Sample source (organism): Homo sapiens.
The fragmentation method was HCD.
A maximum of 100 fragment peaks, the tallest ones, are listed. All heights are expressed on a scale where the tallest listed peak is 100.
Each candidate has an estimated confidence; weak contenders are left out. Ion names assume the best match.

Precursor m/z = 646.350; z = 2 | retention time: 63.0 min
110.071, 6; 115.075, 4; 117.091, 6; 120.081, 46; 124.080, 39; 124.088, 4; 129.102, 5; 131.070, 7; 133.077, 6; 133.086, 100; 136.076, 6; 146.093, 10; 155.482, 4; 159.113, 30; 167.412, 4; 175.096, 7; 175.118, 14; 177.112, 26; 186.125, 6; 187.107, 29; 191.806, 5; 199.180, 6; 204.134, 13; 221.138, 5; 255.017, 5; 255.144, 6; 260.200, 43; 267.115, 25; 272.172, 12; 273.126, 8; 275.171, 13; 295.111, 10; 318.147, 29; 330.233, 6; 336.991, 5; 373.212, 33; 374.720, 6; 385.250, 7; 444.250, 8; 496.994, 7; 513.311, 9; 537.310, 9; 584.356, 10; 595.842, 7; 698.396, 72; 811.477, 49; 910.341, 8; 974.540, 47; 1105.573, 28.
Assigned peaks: 175.118 = y1 +R | 272.172 = y2 +P | 385.250 = y3 +L | 513.311 = y4 +Q | 584.356 = y5 +A | 698.396 = y6 +N | 811.477 = y7 +I | 974.540 = y8 +Y | 1105.573 = y9 +M | 187.107 = b2 +SV | 318.147 = b3 +M | 255.144 = y2-NH3 | 159.113 = a2 | 267.115 = int. MY-CO | 295.111 = int. MY | 136.076 = Y immonium
Interpretation: SVMYINAQLPR
Est. probability: 0.90
Bond coverage: 9 of 10 | Organism: Homo sapiens | Neutral mass: 1290.685 Da | Residues the ladder does not order: S1-V2